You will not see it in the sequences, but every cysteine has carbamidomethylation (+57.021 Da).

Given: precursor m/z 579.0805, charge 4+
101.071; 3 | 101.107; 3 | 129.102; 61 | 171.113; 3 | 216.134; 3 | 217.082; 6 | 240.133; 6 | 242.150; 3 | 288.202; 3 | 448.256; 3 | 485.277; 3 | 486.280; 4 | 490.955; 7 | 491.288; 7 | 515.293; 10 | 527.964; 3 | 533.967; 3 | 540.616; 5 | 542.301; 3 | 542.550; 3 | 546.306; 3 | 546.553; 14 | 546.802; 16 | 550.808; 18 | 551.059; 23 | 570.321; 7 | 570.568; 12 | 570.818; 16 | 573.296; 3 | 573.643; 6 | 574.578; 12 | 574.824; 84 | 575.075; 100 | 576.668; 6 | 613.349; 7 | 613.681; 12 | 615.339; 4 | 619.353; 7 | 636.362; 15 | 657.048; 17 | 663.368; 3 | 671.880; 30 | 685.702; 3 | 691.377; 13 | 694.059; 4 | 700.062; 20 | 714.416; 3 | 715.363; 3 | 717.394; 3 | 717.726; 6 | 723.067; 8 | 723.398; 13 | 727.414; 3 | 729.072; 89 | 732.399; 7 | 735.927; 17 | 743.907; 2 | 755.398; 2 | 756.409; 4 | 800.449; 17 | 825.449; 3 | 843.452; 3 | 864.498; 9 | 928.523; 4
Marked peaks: y2 +RL 288.20 | y9(2+) 515.29 | y11(2+) +NK 636.36 | y12(2+) +A 671.88 | y12(3+) 448.26 | y13(2+) +K 735.93 | y13(3+) 490.96 | y14(2+) +E 800.45 | y14(3+) 533.97 | y15(2+) +K 864.50 | y15(3+) 576.67 | y16(2+) +Q 928.52 | y16(3+) 619.35 | y17(3+) +I 657.05 | y18(3+) +E 700.06 | y19(3+) +S 729.07 | b2 +KS 216.13 | b6 714.42 | b7 +E 843.45 | b8(2+) +K 486.28 | y12-NH3(2+) 663.37 | y13-NH3(2+) 727.41 | b7-H2O 825.45 | a1 101.11 | p-H2O(4+) 574.58 | p-NH3(4+) 574.82 | SE internal 217.08 | IQ internal 242.15 | immonium Q 101.07 | y13(3+)+i 491.29 | p-NH3(4+)+i 575.08
Peptide call: KSEIQKEKANKGQSRAIERL
ID confidence: secure
Modified residues: none
Formula: C97H173N33O32
Calculated mass: 2312.2924 Da
Precursor mass error: +0.2 ppm
Organism: Homo sapiens

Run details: In terms of species, the sample is from Homo sapiens. Conditions of this sample: material: prefrontal cortex, sarkosyl-insoluble filament extract; clinical group: FTLD-TDP type C; extract: sarkosyl-insoluble, chymotrypsin digest; fraction: 2. Protease: chymotrypsin. Which instrument and fragmentation? Q Exactive Plus and HCD.